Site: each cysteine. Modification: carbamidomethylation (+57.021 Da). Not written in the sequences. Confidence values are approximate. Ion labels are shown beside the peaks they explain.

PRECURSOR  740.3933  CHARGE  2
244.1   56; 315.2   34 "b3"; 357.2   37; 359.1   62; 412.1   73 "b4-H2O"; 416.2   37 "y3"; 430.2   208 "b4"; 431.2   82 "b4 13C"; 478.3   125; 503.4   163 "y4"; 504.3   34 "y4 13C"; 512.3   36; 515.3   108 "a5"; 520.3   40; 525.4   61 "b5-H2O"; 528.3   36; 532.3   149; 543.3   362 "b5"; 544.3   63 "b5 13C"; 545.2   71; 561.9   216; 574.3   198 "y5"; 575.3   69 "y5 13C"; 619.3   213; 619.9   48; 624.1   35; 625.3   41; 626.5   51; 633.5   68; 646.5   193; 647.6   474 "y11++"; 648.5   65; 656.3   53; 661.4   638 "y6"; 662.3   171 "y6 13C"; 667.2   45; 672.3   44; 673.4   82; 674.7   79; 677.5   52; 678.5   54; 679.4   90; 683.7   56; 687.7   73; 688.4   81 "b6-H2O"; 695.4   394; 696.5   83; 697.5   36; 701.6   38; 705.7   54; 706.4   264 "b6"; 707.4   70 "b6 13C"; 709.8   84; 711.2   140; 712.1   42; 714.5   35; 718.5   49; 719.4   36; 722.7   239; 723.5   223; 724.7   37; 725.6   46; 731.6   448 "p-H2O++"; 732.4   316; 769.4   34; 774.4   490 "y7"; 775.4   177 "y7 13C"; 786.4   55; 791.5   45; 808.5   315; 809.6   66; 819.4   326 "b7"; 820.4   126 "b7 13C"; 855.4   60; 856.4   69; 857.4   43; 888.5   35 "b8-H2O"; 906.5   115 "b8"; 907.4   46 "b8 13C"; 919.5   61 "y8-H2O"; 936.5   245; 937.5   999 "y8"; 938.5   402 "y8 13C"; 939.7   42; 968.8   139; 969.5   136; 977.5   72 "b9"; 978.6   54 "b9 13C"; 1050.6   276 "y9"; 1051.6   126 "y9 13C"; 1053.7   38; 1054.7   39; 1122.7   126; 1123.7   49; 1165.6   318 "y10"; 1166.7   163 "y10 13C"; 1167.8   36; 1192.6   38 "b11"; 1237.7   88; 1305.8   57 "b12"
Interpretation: GEKDIYISASQIR
Conf.: 0.99
Error: -0.6 ppm
Share of listed intensity explained: 57%
Bond coverage: 11 of 12
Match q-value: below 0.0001
Source protein: Transcription termination factor Rho (rho, A0A0H3KHZ8)
Location: 86-98
Protein's organism: Staphylococcus aureus
Precursor neutral mass: 1478.772 Da
Residues the ladder does not order: G1-E2

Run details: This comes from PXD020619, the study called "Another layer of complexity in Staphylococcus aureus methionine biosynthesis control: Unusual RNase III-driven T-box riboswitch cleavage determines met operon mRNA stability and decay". Taxonomy: Staphylococcus aureus subsp. aureus str. Newman. Recorded for this sample: strain: Newman; material: cells; medium: chemically defined medium without methionine; treatment: methionine addition after methionine deprivation; dose: 10 mM methionine; time: 240 min after methionine addition; method: Orbitrap Elite, label-free. Protein cleavage by trypsin. These are CID spectra. Low-resolution MS/MS; allow 0.5 m/z on fragment masses.